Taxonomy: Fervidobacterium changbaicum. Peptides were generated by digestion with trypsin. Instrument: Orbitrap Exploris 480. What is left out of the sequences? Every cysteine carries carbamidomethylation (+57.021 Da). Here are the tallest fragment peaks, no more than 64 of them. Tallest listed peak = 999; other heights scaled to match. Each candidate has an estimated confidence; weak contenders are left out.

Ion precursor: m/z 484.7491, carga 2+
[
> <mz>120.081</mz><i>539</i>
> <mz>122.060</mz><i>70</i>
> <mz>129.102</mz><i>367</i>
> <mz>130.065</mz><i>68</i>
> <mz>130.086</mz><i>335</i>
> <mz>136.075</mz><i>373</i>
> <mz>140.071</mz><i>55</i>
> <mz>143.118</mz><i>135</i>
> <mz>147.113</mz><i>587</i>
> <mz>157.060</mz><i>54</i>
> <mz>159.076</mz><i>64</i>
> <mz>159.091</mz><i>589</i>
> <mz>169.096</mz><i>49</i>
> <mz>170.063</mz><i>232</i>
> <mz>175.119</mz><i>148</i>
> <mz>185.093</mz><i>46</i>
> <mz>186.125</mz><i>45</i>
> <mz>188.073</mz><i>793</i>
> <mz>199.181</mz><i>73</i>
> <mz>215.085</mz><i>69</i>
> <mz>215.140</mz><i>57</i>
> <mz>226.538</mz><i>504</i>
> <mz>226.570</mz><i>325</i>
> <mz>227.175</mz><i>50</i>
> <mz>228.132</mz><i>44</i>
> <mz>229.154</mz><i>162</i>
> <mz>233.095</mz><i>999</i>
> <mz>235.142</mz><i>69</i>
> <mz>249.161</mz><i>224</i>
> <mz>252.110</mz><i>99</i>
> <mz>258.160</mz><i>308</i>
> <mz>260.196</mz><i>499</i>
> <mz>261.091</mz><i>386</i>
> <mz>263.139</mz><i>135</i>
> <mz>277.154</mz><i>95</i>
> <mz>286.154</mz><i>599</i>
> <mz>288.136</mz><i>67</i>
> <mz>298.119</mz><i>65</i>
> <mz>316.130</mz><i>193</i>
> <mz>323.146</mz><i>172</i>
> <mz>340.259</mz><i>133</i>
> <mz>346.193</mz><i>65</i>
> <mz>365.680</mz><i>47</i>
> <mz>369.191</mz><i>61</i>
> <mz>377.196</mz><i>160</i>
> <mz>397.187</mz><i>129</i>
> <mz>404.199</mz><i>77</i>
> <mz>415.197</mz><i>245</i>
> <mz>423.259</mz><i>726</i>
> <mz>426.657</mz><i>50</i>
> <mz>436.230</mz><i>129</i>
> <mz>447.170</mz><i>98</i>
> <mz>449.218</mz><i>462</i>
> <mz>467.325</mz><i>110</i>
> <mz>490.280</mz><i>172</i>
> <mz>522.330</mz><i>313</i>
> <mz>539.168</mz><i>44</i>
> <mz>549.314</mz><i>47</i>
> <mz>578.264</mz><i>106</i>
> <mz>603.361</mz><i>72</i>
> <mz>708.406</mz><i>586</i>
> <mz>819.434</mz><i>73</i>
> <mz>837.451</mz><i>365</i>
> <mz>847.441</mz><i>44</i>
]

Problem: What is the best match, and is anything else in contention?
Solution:
  MEWVYIK (0.99)

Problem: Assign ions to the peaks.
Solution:
233.095 a2
423.259 y3
286.154 int WV
159.091 imm(W)
147.113 y1
708.406 y5
260.196 y2
449.218 int WVY
261.091 b2
136.075 imm(Y)
129.102 y1-H2O
837.451 y6
130.086 y1-NH3
522.330 y4
258.160 int WV-CO
415.197 int EWV
249.161 int YI-CO
316.130 int EW
263.139 int VY
397.187 int EWV-H2O
578.264 int EWVY
447.170 b3
277.154 int YI
819.434 y6-H2O
235.142 int VY-CO
288.136 int EW-CO
298.119 int EW-H2O
346.193 y5-NH3++

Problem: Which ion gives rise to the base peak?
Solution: m/z 233.095 is identified as a2, representing the first 2 residues (ME), charge 1+, minus CO.

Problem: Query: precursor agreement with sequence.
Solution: From the calculated m/z, 484.7491, an error of -0.1 ppm follows.